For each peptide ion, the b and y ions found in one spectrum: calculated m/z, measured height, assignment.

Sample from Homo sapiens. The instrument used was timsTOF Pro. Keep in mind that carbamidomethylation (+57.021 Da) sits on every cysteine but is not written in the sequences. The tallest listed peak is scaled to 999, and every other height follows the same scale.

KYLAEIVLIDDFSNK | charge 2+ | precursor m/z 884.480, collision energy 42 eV
261.156 754 y2
348.188 999 y3
405.250 704 b3
495.256 609 y4
605.329 308 b5
610.283 559 y5
718.413 641 b6
725.310 446 y6
817.482 434 b7
838.394 899 y7
930.566 446 b8
951.478 484 y8
1043.650 421 b9
1050.547 899 y9
1158.677 69 b10
1163.631 785 y10
1292.673 308 y11
1363.710 364 y12
1476.794 478 y13

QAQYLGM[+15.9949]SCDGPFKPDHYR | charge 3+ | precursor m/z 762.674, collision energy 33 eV
338.182 601 y2
475.241 624 y3
558.783 513 y9++
604.309 519 b5
687.321 381 y5
696.312 270 y11++
739.828 767 y12++
813.345 530 y13++
841.856 629 y14++
898.398 999 y15++
979.930 414 y16++
1043.959 530 y17++
1059.537 298 y8
1079.478 541 y18++
1116.558 270 y9

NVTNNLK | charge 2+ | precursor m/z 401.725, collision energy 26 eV
260.197 437 y2
374.240 999 y3
488.283 432 y4
589.330 381 y5
688.399 286 y6

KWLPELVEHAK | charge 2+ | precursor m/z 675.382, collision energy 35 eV
428.266 474 b3
583.320 440 y5
696.404 991 y6
922.499 906 y8
995.556 178 b8
1035.583 999 y9
1221.663 449 y10